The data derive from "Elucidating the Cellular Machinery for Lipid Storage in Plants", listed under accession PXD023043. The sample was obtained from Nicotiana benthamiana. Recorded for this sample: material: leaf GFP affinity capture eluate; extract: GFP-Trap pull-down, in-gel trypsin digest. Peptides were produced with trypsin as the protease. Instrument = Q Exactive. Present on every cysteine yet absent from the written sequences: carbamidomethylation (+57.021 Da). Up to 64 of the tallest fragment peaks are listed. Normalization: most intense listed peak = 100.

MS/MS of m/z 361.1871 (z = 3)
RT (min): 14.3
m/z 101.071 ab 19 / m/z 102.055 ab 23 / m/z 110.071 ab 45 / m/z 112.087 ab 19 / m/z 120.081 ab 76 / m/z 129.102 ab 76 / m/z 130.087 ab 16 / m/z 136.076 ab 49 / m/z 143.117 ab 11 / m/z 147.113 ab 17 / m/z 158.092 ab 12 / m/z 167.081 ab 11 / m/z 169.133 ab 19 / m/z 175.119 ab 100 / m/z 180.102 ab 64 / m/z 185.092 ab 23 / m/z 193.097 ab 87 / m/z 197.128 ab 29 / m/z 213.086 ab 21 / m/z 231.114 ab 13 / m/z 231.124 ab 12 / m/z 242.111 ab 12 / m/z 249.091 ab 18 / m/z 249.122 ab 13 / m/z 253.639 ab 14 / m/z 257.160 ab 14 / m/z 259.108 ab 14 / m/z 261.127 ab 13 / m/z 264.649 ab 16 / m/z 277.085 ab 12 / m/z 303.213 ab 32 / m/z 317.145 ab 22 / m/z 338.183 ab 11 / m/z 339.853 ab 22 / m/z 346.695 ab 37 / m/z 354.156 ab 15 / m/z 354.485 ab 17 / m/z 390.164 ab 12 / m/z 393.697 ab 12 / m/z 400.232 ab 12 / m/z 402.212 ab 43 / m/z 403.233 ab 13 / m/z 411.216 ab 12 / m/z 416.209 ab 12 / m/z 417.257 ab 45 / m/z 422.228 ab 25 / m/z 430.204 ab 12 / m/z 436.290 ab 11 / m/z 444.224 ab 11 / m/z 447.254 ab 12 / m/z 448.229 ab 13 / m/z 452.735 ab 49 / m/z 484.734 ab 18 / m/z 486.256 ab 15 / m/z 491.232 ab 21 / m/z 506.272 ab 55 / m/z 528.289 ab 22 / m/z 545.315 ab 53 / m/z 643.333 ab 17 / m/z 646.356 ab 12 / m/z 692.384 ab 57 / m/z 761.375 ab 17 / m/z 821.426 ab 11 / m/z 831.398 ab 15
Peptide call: LM(+15.99)EFQNKR
Reliability: 99%
Elemental formula: C46H76N14O14S
Monoisotopic mass: 1080.5386 Da
Share of listed intensity explained: 45%
Cleavages seen: 7 of 7
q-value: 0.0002
Assigned peaks: 101.071 [immonium Q], 102.055 [immonium E], 112.087 [immonium R-NH3], 120.081 [immonium F], 158.092 [y1-NH3], 175.119 [y1], 197.128 [b2-CH4SO], 261.127 [b2], 264.649 [y4-NH3^2], 303.213 [y2], 338.183 [y5-NH3^2], 339.853 [precursor-CH4SO^3], 346.695 [y5^2], 400.232 [y3-NH3], 402.212 [y6-H2O^2], 411.216 [y6^2], 417.257 [y3], 452.735 [y7-CH4SO^2], 484.734 [y7^2], 528.289 [y4-NH3], 545.315 [y4], 692.384 [y5], 821.426 [y6]